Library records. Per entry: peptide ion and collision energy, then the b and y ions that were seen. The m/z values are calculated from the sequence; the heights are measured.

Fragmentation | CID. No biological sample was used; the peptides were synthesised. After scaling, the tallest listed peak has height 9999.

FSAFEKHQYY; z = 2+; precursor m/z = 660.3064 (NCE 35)
<peaks>
m/z: 235.108 | intensity: 391 | ann: b2
m/z: 306.145 | intensity: 333 | ann: b3
m/z: 345.145 | intensity: 1780 | ann: y2
m/z: 424.208 | intensity: 238 | ann: b7 2+
m/z: 434.203 | intensity: 52 | ann: y6 2+
m/z: 453.213 | intensity: 682 | ann: b4
m/z: 473.203 | intensity: 247 | ann: y3
m/z: 488.238 | intensity: 3156 | ann: b8 2+
m/z: 507.738 | intensity: 671 | ann: y7 2+
m/z: 543.256 | intensity: 3757 | ann: y8 2+
m/z: 569.769 | intensity: 9999 | ann: b9 2+
m/z: 582.256 | intensity: 671 | ann: b5
m/z: 586.772 | intensity: 1819 | ann: y9 2+
m/z: 610.262 | intensity: 1276 | ann: y4
m/z: 710.351 | intensity: 283 | ann: b6
m/z: 738.357 | intensity: 1822 | ann: y5
m/z: 847.410 | intensity: 287 | ann: b7
m/z: 867.400 | intensity: 1576 | ann: y6
m/z: 975.468 | intensity: 3115 | ann: b8
m/z: 1014.468 | intensity: 1363 | ann: y7
m/z: 1085.505 | intensity: 757 | ann: y8
m/z: 1138.532 | intensity: 71 | ann: b9
m/z: 1172.537 | intensity: 87 | ann: y9
</peaks>

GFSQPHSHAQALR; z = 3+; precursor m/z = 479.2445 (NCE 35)
<peaks>
m/z: 175.119 | intensity: 209 | ann: y1
m/z: 180.124 | intensity: 98 | ann: y3 2+
m/z: 205.097 | intensity: 1539 | ann: b2
m/z: 244.153 | intensity: 203 | ann: y4 2+
m/z: 279.672 | intensity: 135 | ann: y5 2+
m/z: 288.203 | intensity: 44 | ann: y2
m/z: 292.129 | intensity: 621 | ann: b3
m/z: 327.653 | intensity: 120 | ann: b6 2+
m/z: 348.201 | intensity: 113 | ann: y6 2+
m/z: 359.240 | intensity: 371 | ann: y3
m/z: 371.169 | intensity: 57 | ann: b7 2+
m/z: 391.717 | intensity: 749 | ann: y7 2+
m/z: 420.188 | intensity: 565 | ann: b4
m/z: 460.246 | intensity: 3574 | ann: y8 2+
m/z: 487.299 | intensity: 128 | ann: y4
m/z: 508.773 | intensity: 9999 | ann: y9 2+
m/z: 517.241 | intensity: 52 | ann: b5
m/z: 539.247 | intensity: 196 | ann: b10 2+
m/z: 558.336 | intensity: 430 | ann: y5
m/z: 616.318 | intensity: 7655 | ann: y11 2+
m/z: 631.307 | intensity: 107 | ann: b12 2+
m/z: 654.299 | intensity: 1111 | ann: b6
m/z: 695.395 | intensity: 65 | ann: y6
m/z: 741.331 | intensity: 72 | ann: b7
m/z: 782.427 | intensity: 331 | ann: y7
m/z: 878.390 | intensity: 46 | ann: b8
m/z: 919.486 | intensity: 30 | ann: y8
m/z: 1016.538 | intensity: 32 | ann: y9
m/z: 1077.486 | intensity: 18 | ann: b10
</peaks>

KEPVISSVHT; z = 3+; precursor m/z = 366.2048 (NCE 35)
<peaks>
m/z: 120.066 | intensity: 276 | ann: y1
m/z: 129.066 | intensity: 293 | ann: y2 2+
m/z: 129.576 | intensity: 293 | ann: b2 2+
m/z: 178.102 | intensity: 13 | ann: b3 2+
m/z: 222.116 | intensity: 387 | ann: y4 2+
m/z: 257.124 | intensity: 1244 | ann: y2
m/z: 258.145 | intensity: 102 | ann: b2
m/z: 265.632 | intensity: 5644 | ann: y5 2+
m/z: 284.179 | intensity: 3735 | ann: b5 2+
m/z: 322.174 | intensity: 2047 | ann: y6 2+
m/z: 327.695 | intensity: 2734 | ann: b6 2+
m/z: 356.193 | intensity: 1573 | ann: y3
m/z: 371.211 | intensity: 361 | ann: b7 2+
m/z: 420.235 | intensity: 563 | ann: y8 2+
m/z: 443.225 | intensity: 2629 | ann: y4
m/z: 454.266 | intensity: 9999 | ann: b4
m/z: 484.756 | intensity: 368 | ann: y9 2+
m/z: 489.274 | intensity: 704 | ann: b9 2+
m/z: 530.257 | intensity: 9013 | ann: y5
m/z: 567.350 | intensity: 3398 | ann: b5
m/z: 643.341 | intensity: 278 | ann: y6
m/z: 654.382 | intensity: 195 | ann: b6
m/z: 741.414 | intensity: 7 | ann: b7
m/z: 840.483 | intensity: 2 | ann: b8
</peaks>

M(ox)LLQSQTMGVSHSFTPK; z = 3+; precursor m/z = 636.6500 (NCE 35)
<peaks>
m/z: 244.166 | intensity: 316 | ann: y2
m/z: 261.127 | intensity: 1001 | ann: b2
m/z: 290.160 | intensity: 17 | ann: y5 2+
m/z: 345.213 | intensity: 147 | ann: y3
m/z: 358.690 | intensity: 424 | ann: y6 2+
m/z: 374.211 | intensity: 1374 | ann: b3
m/z: 402.206 | intensity: 298 | ann: y7 2+
m/z: 451.740 | intensity: 88 | ann: y8 2+
m/z: 480.251 | intensity: 435 | ann: y9 2+
m/z: 492.282 | intensity: 109 | ann: y4
m/z: 502.269 | intensity: 355 | ann: b4
m/z: 545.771 | intensity: 373 | ann: y10 2+
m/z: 579.314 | intensity: 368 | ann: y5
m/z: 589.301 | intensity: 181 | ann: b5
m/z: 596.295 | intensity: 295 | ann: y11 2+
m/z: 660.324 | intensity: 497 | ann: y12 2+
m/z: 665.318 | intensity: 115 | ann: b12 2+
m/z: 703.840 | intensity: 3515 | ann: y13 2+
m/z: 708.834 | intensity: 64 | ann: b13 2+
m/z: 716.373 | intensity: 258 | ann: y6
m/z: 717.360 | intensity: 194 | ann: b6
m/z: 767.870 | intensity: 5878 | ann: y14 2+
m/z: 782.368 | intensity: 108 | ann: b14 2+
m/z: 803.405 | intensity: 579 | ann: y7
m/z: 818.408 | intensity: 203 | ann: b7
m/z: 824.412 | intensity: 9999 | ann: y15 2+
m/z: 880.954 | intensity: 424 | ann: y16 2+
m/z: 881.419 | intensity: 659 | ann: b16 2+
m/z: 902.473 | intensity: 100 | ann: y8
m/z: 949.448 | intensity: 36 | ann: b8
m/z: 959.495 | intensity: 433 | ann: y9
m/z: 1006.470 | intensity: 86 | ann: b9
m/z: 1090.535 | intensity: 123 | ann: y10
m/z: 1105.538 | intensity: 26 | ann: b10
m/z: 1191.583 | intensity: 96 | ann: y11
m/z: 1192.570 | intensity: 91 | ann: b11
m/z: 1319.641 | intensity: 13 | ann: y12
m/z: 1406.673 | intensity: 36 | ann: y13
m/z: 1416.661 | intensity: 8 | ann: b13
</peaks>

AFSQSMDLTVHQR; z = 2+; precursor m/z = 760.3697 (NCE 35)
<peaks>
m/z: 219.113 | intensity: 144 | ann: b2
m/z: 303.178 | intensity: 1870 | ann: y2
m/z: 306.145 | intensity: 293 | ann: b3
m/z: 377.222 | intensity: 113 | ann: y6 2+
m/z: 434.203 | intensity: 285 | ann: b4
m/z: 440.236 | intensity: 8110 | ann: y3
m/z: 500.256 | intensity: 323 | ann: y8 2+
m/z: 521.235 | intensity: 655 | ann: b5
m/z: 539.305 | intensity: 3786 | ann: y4
m/z: 543.772 | intensity: 954 | ann: y9 2+
m/z: 607.801 | intensity: 779 | ann: y10 2+
m/z: 609.285 | intensity: 138 | ann: b11 2+
m/z: 640.353 | intensity: 6386 | ann: y5
m/z: 651.317 | intensity: 9999 | ann: y11 2+
m/z: 652.276 | intensity: 700 | ann: b6
m/z: 673.314 | intensity: 162 | ann: b12 2+
m/z: 724.851 | intensity: 1695 | ann: y12 2+
m/z: 753.437 | intensity: 4270 | ann: y6
m/z: 767.303 | intensity: 500 | ann: b7
m/z: 868.464 | intensity: 6425 | ann: y7
m/z: 880.387 | intensity: 1124 | ann: b8
m/z: 981.435 | intensity: 854 | ann: b9
m/z: 999.504 | intensity: 4758 | ann: y8
m/z: 1080.503 | intensity: 654 | ann: b10
m/z: 1086.536 | intensity: 6581 | ann: y9
m/z: 1214.595 | intensity: 592 | ann: y10
m/z: 1217.562 | intensity: 2798 | ann: b11
m/z: 1301.627 | intensity: 1150 | ann: y11
m/z: 1345.620 | intensity: 1243 | ann: b12
</peaks>